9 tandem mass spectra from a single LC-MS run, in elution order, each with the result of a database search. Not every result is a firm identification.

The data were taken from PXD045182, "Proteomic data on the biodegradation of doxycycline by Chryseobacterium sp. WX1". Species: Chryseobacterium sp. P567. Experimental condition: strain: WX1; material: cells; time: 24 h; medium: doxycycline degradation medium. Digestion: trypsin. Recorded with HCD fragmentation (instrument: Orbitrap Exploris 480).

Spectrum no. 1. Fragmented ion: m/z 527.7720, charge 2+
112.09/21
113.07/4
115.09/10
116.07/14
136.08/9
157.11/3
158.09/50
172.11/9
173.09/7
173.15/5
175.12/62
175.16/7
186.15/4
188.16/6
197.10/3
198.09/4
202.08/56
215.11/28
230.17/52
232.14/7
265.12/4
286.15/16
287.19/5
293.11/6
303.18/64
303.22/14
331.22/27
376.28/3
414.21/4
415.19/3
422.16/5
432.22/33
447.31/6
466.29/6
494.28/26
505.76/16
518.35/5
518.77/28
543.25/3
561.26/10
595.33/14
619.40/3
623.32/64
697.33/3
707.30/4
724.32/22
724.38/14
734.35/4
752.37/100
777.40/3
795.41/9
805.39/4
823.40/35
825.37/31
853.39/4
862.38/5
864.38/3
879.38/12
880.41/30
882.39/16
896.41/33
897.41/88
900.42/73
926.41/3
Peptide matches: {"[TMT6plex]-TYQ[Deamidated]EAGR": "very strong"}
Matched peaks: 752.37: b4, 623.32: b3, 303.18: y3, 175.12: y1, 230.17: cleaved tag, 158.09: y1-NH3, 823.40: b5, 432.22: y4, 518.77: p-H2O^2, 215.11: y2-NH3, 331.22: b1, 494.28: b2, 724.32: y6, 112.09: imm R-NH3, 286.15: y3-NH3, 303.22: a1, 595.33: a3, 561.26: y5, 136.08: imm Y, 795.41: a5, 232.14: y2, 466.29: a2, 293.11: YQ[Deamidated] internal, 422.16: YQ[Deamidated]E internal, 734.35: b4-H2O, 805.39: b5-H2O, 414.21: y4-H2O, 707.30: y6-NH3, 265.12: YQ[Deamidated]-CO internal, 415.19: y4-NH3, 543.25: y5-H2O, 157.11: y1-H2O

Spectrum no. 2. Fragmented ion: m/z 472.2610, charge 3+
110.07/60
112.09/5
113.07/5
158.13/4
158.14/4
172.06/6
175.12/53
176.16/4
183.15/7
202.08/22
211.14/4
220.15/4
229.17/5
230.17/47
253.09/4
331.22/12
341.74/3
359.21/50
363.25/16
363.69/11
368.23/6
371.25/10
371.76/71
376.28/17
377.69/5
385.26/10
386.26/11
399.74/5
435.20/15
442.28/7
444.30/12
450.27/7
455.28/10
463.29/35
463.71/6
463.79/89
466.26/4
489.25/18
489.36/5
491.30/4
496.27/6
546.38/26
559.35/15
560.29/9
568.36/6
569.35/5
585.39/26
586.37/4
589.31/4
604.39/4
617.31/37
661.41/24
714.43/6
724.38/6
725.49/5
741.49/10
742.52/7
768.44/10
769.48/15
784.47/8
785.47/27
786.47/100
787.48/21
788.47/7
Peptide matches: {"[TMT6plex]-GSDAGHN[Deamidated]GLK[TMT6plex]": "very strong"}
Matched peaks: 110.07: imm H, 230.17: cleaved tag, 617.31: b5, 546.38: y3, 661.41: y4, 489.25: b3, 376.28: y1, 435.20: b7^2, 560.29: b4, 463.71: b8^2, 489.36: y2, 377.69: b6^2, 399.74: y5^2, 589.31: a5, 466.26: p-H2O^3

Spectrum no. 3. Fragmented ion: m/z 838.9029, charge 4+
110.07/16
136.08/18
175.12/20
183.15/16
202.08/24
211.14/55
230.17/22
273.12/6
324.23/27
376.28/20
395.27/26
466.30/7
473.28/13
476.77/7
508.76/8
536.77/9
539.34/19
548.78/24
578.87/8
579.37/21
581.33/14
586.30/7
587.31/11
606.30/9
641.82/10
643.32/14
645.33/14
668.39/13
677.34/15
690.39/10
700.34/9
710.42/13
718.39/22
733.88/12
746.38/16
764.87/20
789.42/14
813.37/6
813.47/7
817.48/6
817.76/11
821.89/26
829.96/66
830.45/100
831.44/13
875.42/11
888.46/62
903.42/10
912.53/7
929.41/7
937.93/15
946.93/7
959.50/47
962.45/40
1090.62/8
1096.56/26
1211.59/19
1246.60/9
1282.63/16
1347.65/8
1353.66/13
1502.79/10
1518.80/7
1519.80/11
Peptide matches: not identified

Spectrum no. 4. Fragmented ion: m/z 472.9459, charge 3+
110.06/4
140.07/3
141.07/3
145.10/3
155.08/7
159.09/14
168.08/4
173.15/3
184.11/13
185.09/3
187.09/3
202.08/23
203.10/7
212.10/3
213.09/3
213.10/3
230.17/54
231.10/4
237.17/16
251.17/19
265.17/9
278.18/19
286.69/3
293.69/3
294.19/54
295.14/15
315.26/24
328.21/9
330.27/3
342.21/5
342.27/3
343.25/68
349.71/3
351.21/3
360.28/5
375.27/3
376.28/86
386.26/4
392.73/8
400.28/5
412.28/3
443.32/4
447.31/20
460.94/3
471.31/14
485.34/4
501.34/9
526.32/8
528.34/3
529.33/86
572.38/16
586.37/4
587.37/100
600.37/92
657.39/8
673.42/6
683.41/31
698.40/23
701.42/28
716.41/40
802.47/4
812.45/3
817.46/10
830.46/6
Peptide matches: {"[TMT6plex]-IWATEGT[Dehydrated]AK[TMT6plex]": "strong"}
Matched peaks: 587.37: y4, 600.37: b3, 376.28: y1, 529.33: b2, 343.25: b1, 230.17: cleaved tag, 294.19: y4^2, 716.41: y5, 683.41: b4-H2O, 701.42: b4, 315.26: a1, 698.40: y5-H2O, 447.31: y2, 572.38: a3, 159.09: imm W, 817.46: y6, 501.34: a2, 203.10: TE-CO internal, 155.08: T[Dehydrated]A internal, 673.42: a4, 830.46: b5, 231.10: TE internal, 802.47: a5, 141.07: GT[Dehydrated] internal, 213.09: TE-H2O internal, 349.71: y5-H2O^2, 812.45: b5-H2O, 212.10: GT[Dehydrated]A internal

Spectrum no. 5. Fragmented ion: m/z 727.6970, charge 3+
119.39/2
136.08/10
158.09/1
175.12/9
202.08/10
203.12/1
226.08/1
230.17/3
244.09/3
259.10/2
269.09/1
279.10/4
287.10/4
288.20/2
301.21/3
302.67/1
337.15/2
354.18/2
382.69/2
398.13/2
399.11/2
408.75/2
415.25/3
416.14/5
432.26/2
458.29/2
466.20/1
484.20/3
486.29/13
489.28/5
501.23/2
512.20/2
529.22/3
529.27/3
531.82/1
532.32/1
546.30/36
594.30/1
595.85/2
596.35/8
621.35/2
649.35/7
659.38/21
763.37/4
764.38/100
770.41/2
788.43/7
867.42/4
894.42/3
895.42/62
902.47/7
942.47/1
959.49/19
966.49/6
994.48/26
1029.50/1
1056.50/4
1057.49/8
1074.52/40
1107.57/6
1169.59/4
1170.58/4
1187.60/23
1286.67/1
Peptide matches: {"[TMT6plex]-ANAYDMVLN[Deamidated]GNEIGGGSIR": "strong"}
Matched peaks: 764.38: b5, 895.42: b6, 1074.52: y11, 546.30: y6, 994.48: b7, 1187.60: y12, 659.38: y7, 959.49: y10, 486.29: b3, 136.08: imm Y, 175.12: y1, 1057.49: y11-NH3, 902.47: y9, 649.35: b4, 788.43: y8, 1107.57: b8, 966.49: a7, 416.14: N[Deamidated]GNE internal, 489.28: y5, 867.42: a6, 287.10: N[Deamidated]GN internal, 1170.58: y12-NH3, 1056.50: y11-H2O, 1169.59: y12-H2O, 279.10: YD internal, 415.25: b2, 529.27: y6-NH3, 301.21: b1, 244.09: NE internal, 230.17: cleaved tag, 458.29: a3, 621.35: a4, 770.41: y8-H2O, 432.26: y4, 288.20: y2, 259.10: GGGS internal, 226.08: NE-H2O internal, 158.09: y1-NH3, 1286.67: y13, 942.47: y10-NH3, 594.30: y12^2

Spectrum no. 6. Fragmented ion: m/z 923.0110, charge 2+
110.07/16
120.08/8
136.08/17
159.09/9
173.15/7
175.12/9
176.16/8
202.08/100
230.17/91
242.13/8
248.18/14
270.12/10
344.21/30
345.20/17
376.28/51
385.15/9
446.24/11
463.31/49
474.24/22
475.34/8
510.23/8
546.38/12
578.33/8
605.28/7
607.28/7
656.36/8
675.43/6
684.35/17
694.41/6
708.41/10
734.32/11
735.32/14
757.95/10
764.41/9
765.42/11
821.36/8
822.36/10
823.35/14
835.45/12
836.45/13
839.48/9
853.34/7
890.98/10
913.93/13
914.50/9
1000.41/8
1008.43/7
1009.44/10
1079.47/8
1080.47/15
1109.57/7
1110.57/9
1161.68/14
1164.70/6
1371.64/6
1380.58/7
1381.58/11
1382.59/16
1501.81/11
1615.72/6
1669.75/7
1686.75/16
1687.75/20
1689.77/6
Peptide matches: {"[TMT6plex]-NPNEPEFLQ[Deamidated]AVK[TMT6plex]": "very strong"}
Matched peaks: 230.17: cleaved tag, 376.28: y1, 344.21: b1, 684.35: b4, 1161.68: y8, 546.38: y3, 1501.81: y11, 914.50: p-NH3^2, 120.08: imm F, 475.34: y2, 656.36: a4, 675.43: y4

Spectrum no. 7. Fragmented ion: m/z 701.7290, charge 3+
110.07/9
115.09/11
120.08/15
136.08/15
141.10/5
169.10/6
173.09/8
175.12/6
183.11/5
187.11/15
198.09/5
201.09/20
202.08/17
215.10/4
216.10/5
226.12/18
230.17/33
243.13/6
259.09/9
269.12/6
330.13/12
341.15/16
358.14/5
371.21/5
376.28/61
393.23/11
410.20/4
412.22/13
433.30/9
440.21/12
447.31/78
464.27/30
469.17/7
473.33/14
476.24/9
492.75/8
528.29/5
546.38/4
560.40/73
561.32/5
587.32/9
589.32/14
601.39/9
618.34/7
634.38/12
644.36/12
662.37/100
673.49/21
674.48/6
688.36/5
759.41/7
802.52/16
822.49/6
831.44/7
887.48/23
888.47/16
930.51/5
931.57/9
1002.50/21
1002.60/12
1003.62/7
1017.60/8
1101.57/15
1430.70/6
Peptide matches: {"[TMT6plex]-YAPTPQN[Deamidated]VAEEIIAK[TMT6plex]": "moderate", "[TMT6plex]-YAPTPQ[Deamidated]NVAEEIIAK[TMT6plex]": "very weak"}
Matched peaks for the first candidate: 662.37: b4, 447.31: y2, 560.40: y3, 376.28: y1, 230.17: cleaved tag, 464.27: b2, 887.48: b6, 201.09: AE internal, 226.12: PQ internal, 802.52: y5, 341.15: PQN[Deamidated] internal, 136.08: imm Y, 187.11: N[Deamidated]V-CO internal, 1101.57: b8, 1002.60: y7, 634.38: a4, 330.13: AEE internal, 440.21: PQN[Deamidated]V internal, 644.36: b4-H2O, 393.23: b1, 259.09: EE internal, 931.57: y6, 173.09: AE-CO internal, 169.10: AP internal, 243.13: EI internal, 1430.70: b11, 561.32: b3, 141.10: AP-CO internal, 215.10: N[Deamidated]V internal

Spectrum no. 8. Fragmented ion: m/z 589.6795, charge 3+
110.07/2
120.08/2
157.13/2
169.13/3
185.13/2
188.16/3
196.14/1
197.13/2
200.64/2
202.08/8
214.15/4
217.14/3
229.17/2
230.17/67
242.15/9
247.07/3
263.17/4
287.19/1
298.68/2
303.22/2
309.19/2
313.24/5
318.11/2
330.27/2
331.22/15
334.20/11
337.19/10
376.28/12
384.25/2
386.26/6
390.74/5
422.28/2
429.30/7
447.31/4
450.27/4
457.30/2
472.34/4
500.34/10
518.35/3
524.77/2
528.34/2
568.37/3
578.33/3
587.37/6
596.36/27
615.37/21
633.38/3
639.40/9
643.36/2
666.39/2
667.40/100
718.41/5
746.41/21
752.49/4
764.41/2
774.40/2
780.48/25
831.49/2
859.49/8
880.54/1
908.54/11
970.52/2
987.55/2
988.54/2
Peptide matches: unassigned

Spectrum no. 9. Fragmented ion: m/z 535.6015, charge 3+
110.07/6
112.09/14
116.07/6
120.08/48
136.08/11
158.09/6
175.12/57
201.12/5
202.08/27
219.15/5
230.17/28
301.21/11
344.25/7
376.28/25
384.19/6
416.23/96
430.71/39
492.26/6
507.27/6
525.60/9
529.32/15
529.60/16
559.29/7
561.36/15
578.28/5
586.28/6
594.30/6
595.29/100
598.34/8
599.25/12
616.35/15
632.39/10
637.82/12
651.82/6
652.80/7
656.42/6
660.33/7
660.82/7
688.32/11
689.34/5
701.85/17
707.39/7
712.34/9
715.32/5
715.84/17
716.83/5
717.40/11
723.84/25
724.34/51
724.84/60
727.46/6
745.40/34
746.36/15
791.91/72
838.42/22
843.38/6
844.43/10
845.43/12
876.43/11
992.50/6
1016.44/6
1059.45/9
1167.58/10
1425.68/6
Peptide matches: {"[TMT6plex]-ADISEMLSGFQR with a sodium ion in place of a proton (+21.982 Da); the site is not settled": "strong"}
Matched peaks: 595.29: y10^2, 416.23: b2, 175.12: y1, 120.08: imm F, 230.17: cleaved tag, 838.42: y7, 529.60: p-H2O^3, 529.32: b3, 616.35: b4, 112.09: imm R-NH3, 301.21: b1, 1059.45: y9-NH3, 598.34: b4-H2O, 707.39: y6, 652.80: y11^2, 594.30: y5, 158.09: y1-NH3, 586.28: y10-H2O^2, 507.27: y4